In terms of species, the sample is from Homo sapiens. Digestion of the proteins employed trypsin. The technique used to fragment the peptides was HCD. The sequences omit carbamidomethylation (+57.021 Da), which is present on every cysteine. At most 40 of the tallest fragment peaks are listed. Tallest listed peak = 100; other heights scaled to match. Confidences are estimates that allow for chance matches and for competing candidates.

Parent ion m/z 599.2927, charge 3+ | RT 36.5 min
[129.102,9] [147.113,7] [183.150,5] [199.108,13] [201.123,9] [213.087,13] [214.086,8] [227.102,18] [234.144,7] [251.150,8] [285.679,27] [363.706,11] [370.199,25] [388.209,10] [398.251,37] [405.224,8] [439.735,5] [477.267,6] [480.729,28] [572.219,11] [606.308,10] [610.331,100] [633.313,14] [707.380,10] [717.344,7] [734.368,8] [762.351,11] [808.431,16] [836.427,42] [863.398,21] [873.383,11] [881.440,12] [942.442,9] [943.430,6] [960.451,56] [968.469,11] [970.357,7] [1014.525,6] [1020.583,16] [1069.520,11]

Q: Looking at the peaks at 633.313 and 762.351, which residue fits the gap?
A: The difference is 129.038, which corresponds to glutamate (E), residue mass 129.043.

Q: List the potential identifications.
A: RLQPDPEPTEEDIEK (prob. 99%)

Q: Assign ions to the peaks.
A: {"610.33": "b5", "960.45": "y8", "836.43": "b7", "398.25": "b3", "480.73": "y8^2+", "863.40": "y7", "227.10": "int. PE", "808.43": "a7", "633.31": "y5", "213.09": "int. PD", "199.11": "int. PT", "762.35": "y6", "572.22": "int. PTEED", "707.38": "b6", "942.44": "y8-18", "129.10": "y1-18", "147.11": "y1", "943.43": "y8-17"}

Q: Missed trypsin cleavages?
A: Yes, 1: after R1.